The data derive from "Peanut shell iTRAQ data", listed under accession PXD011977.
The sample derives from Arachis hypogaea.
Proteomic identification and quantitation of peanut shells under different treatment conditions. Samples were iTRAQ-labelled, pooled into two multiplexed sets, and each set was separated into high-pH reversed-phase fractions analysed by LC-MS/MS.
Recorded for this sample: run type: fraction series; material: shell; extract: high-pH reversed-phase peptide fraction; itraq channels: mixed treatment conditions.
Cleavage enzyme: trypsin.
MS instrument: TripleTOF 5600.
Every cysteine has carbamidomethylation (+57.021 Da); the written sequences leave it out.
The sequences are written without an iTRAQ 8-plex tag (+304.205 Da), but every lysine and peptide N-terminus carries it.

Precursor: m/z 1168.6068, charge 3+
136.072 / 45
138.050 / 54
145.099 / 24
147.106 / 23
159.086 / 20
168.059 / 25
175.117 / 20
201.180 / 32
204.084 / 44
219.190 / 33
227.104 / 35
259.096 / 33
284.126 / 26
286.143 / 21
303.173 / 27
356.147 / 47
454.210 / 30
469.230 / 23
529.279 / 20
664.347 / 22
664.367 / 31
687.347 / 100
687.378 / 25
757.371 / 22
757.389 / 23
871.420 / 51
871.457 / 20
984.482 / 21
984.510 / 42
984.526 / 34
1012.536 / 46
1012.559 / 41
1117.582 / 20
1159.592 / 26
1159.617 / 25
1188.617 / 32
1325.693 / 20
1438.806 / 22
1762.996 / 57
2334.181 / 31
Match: SSYDNLLNNIFYQPEEIFPIDGTPEQR - 90%
Modifications: only the fixed ones
Molecular formula: C151[13C]7H235N38[15N]O51
Monoisotopic mass: 3502.7199 Da
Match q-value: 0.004
Measured neutral mass: 3502.799 Da
Termini: one end was not made by the enzyme
Order taken from the database: S1-D4, L7-N9, I10-I17, F18-D21, G22-T23, P24-E25
Annotated peaks:
175.117 y1 +R
303.173 y2 +Q
529.279 y4 +PE
687.347 y6 +GT
1159.592 y10
757.371 b4
871.420 b5 +N
984.482 b6 +L
1325.693 b9 +LNN
286.143 int(IDG)
356.147 int(PEE)
469.230 int(PEEI)